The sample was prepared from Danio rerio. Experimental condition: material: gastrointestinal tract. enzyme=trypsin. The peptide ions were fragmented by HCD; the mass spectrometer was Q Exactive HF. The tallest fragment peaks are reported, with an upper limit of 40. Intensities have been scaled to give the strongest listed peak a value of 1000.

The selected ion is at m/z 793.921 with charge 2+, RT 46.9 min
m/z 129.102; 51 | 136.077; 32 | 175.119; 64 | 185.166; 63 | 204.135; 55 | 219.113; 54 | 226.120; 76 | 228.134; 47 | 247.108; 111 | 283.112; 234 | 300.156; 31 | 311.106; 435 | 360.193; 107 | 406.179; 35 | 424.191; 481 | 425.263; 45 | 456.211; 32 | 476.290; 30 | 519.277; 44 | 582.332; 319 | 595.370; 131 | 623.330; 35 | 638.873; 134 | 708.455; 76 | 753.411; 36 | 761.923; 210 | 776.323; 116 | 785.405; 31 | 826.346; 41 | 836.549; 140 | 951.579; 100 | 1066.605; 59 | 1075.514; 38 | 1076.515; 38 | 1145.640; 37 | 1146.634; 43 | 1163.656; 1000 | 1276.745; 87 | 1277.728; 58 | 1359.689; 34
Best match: M(+15.99)YLPDDKLGLHLR
Assignment confidence: confident
Other candidates: none
Mods: oxidation on M1
Formula: C71H115N19O20S
Monoisotopic mass: 1585.8286 Da
Share of listed intensity explained: 83%
Protein match: Sucrase-isomaltase, intestinal (si, A0AC58HWA7)
Residues: 767-779
Organism: Danio rerio
Observed mass: 1585.827 Da
Stretches of unproven order: M1-Y2, G9-L10, H11-L12
Peak identities:
- 175.119: y1 +R
- 425.263: y3 +HL
- 595.370: y5 +GL
- 708.455: y6 +L
- 836.549: y7 +K
- 951.579: y8 +D
- 476.290: y8^2
- 1066.605: y9 +D
- 1163.656: y10 +P
- 582.332: y10^2
- 1276.745: y11 +L
- 638.873: y11^2
- 311.106: b2 +M(+15.99)Y
- 424.191: b3 +L
- 1145.640: y10-18
- 1146.634: y10-17
- 247.108: b2-64
- 360.193: b3-64
- 406.179: b3-18
- 283.112: a2
- 761.923: precursor-64^2
- 785.405: precursor-17^2
- 456.211: int PDDK
- 136.077: imm Y